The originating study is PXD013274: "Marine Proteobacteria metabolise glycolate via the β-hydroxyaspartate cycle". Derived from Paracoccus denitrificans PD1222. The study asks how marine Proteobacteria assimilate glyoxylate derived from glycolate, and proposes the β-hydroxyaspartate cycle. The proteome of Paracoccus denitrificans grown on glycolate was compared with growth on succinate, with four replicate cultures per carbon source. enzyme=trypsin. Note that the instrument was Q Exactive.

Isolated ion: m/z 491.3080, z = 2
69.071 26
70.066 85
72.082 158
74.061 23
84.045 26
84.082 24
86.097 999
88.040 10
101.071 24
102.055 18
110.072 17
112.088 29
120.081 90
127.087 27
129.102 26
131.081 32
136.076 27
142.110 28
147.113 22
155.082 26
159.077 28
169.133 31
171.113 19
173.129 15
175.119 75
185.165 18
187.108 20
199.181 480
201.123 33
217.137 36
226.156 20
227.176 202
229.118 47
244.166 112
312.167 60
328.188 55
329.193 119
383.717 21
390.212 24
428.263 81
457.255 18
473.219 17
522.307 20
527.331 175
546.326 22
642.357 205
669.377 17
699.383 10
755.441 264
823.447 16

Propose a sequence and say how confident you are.
1. LIIDVVPGR: very strong, 99%

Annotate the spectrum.
70.066 -> imm(P), 72.082 -> imm(V), 86.097 -> imm(L/I), 88.040 -> imm(D), 112.088 -> imm(R-NH3), 127.087 -> PG-CO internal, 155.082 -> PG internal, 175.119 -> y1, 199.181 -> a2, 201.123 -> ID-CO internal, 227.176 -> b2, 229.118 -> ID internal, 312.167 -> y3-NH3, 328.188 -> IDV internal, 329.193 -> y3, 428.263 -> y4, 527.331 -> y5, 642.357 -> y6, 755.441 -> y7

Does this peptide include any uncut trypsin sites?
It has none.

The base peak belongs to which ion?
Ion: imm(L/I). m/z: 86.097. Corresponds to the immonium ion of leucine or isoleucine.